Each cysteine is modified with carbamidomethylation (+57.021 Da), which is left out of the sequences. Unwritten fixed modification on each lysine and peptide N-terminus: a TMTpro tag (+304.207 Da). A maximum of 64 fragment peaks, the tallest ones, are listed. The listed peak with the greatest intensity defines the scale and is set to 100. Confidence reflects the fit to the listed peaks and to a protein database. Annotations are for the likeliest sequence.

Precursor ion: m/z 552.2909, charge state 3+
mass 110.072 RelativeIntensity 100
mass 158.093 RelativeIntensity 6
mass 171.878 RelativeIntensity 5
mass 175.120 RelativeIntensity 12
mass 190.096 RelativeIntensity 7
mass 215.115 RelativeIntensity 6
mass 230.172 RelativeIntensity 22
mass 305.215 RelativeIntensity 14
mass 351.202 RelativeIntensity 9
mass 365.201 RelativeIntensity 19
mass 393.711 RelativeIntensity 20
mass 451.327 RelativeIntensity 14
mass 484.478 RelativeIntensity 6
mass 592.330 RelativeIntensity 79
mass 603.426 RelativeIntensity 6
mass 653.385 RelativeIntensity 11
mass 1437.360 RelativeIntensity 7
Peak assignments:
451.327  y1 +K
653.385  y3 +SD
592.330  b3 +ATD
365.201  b4(2+) +H
393.711  b5(2+) +G
110.072  imm H
305.215  intact tag
Best match: ATDHGSESDK
Confidence: 0.98
Mods: only the fixed ones
Theoretical neutral mass: 1653.8455 Da
Precursor mass error: +3.2 ppm
Backbone bonds with an ion: 5 of 9
Neutral mass: 1653.851 Da

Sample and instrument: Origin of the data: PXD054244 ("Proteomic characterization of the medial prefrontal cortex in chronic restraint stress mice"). The sample was taken from Mus musculus. Sample conditions: material: medial prefrontal cortex. Proteolysis: trypsin. The spectra were recorded on Orbitrap Fusion Lumos.